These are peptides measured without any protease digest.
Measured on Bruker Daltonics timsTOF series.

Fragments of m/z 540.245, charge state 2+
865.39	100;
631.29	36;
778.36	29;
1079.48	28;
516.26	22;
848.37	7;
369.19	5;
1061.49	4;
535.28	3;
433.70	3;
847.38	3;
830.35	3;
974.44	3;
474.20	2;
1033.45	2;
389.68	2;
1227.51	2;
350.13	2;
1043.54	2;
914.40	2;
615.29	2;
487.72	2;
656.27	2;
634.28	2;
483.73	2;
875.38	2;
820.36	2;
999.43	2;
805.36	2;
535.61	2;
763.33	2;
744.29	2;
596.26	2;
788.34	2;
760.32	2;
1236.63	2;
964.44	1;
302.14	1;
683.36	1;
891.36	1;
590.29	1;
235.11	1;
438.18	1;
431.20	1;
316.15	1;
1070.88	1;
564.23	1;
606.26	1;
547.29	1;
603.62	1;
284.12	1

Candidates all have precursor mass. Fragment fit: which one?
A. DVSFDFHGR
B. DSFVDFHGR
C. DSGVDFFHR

Chosen: A (DVSFDFHGR).

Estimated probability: 0.99
What each peak is: y(3) at 369.19, y(4) at 516.26, y(5) at 631.29, y(5)++ at 316.15, y(6) at 778.36, y(6)++ at 389.68, y(7) at 865.39, y(8) at 964.44, b(3) at 302.14, b(5) at 564.23, b(7) at 848.37, y(7)-H2O at 847.38, b(3)-H2O at 284.12, b(4)-H2O at 431.20, b(7)-H2O at 830.35, a(7) at 820.36, prec at 1079.48, int. SF at 235.11, int. SFD at 350.13